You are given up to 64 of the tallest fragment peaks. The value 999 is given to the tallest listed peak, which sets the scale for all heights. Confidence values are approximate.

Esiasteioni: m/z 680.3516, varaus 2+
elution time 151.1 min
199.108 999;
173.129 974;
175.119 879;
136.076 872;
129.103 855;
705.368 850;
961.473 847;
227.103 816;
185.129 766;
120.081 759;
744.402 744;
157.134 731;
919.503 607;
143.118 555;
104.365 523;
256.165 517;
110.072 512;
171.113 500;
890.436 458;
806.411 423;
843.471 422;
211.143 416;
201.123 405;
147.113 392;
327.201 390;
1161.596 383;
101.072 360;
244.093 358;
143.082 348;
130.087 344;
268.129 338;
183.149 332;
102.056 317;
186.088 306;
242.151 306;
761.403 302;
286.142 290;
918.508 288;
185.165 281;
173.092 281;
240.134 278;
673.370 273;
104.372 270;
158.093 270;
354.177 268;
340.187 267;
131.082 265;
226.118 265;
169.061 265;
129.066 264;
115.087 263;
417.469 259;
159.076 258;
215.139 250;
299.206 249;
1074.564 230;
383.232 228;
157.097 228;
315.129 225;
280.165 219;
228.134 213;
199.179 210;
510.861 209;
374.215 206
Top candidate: TPSLAEC[+57.0215]IALER
Est. probability: 0.99
Bonds covered: 6 of 11
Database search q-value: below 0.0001
Source protein: Nucleotide-binding protein BB4511 (BB4511, Q7WEX0)
Position in protein: 117-128
Measured neutral mass: 1358.689 Da
Order taken from the database: T1-P2, C7-E11
Marked peaks: 102.056 -> E immonium, 158.093 -> y1-NH3, 171.113 -> a2, 175.119 -> y1, 199.108 -> b2, 268.129 -> b3-H2O, 286.142 -> b3, 761.403 -> y6, 890.436 -> y7, 961.473 -> y8, 1074.564 -> y9, 1161.596 -> y10

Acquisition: The sample analysed here came from Bordetella bronchiseptica. Sample details: material: cells; medium: Stainer-Scholte medium. Digestion: trypsin. Mass spectrometer used: Q Exactive.